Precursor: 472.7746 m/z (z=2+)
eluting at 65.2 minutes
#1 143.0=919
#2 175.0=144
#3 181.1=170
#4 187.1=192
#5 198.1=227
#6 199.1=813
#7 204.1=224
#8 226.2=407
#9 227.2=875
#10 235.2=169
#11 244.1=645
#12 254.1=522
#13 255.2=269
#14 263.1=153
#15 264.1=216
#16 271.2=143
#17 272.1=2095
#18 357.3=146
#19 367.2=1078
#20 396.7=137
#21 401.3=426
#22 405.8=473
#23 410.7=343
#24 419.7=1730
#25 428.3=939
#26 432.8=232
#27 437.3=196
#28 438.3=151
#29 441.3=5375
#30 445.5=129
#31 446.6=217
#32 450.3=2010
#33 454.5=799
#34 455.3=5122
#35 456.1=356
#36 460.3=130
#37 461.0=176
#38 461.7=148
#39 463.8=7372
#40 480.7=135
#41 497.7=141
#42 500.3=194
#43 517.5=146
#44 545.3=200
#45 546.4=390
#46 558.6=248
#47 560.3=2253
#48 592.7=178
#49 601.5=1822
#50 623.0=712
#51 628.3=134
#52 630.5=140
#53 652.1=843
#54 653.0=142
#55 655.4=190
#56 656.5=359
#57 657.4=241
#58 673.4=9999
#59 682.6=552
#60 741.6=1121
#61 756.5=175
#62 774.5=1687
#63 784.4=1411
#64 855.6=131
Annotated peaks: 204.1 y2 +NA; 560.3 y5 +DKI; 673.4 y6 +I; 774.5 y7 +T; 272.1 b2 +[Carbamidomethyl]-LT; 741.6 b6; 656.5 y6-NH3; 254.1 b2-H2O; 367.2 b3-H2O; 143.0 a1; 244.1 a2; 428.3 y4-NH3 or b7 2+; 463.8 prec-H2O 2+
Leading candidate: [Carbamidomethyl]-LTIDKINA
Posterior probability: 60%

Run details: Species of origin: Staphylococcus aureus subsp. aureus str. Newman. Protease used: trypsin. Fragmented using CID. MS2 resolution: low (0.5 m/z tolerance).